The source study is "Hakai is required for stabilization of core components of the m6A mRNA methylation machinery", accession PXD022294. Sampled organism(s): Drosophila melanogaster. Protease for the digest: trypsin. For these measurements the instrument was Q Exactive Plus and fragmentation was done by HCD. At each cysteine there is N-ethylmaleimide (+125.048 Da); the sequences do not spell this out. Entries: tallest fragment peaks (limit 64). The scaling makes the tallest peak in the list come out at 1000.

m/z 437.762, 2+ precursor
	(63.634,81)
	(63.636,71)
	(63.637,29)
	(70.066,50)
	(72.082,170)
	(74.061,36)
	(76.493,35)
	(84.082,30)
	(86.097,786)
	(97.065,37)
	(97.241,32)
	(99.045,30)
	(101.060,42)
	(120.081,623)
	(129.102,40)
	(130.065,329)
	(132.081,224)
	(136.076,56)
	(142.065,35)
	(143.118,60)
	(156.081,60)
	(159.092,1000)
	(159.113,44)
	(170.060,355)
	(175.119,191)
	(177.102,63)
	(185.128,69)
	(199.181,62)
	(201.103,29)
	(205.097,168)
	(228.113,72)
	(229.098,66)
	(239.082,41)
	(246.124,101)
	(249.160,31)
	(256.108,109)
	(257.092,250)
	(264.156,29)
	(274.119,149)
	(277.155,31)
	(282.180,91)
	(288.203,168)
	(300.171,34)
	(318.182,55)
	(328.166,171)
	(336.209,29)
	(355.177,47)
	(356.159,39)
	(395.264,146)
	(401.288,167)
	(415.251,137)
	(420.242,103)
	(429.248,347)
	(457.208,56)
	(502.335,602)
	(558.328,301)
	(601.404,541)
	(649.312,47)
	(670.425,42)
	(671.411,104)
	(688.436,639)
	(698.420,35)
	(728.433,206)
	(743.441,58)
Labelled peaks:
mz,ion
175.119,y1
288.203,y2
401.288,y3
502.335,y4
601.404,y5
688.436,y6
274.119,b2
670.425,y6-H2O
671.411,y6-NH3
336.209,y6-NH3 2+
256.108,b2-H2O
355.177,b3-H2O
246.124,a2
429.248,parent-NH3 2+
72.082,imm. V
74.061,imm. T
86.097,imm. L/I
159.092,imm. W
Candidate sequences:
* WSVTLLR	almost certain
Elemental formula: C41H67N11O10
Calculated mass: 873.5072 Da
Intensity explained: 53%
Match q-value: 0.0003
Order taken from the database: none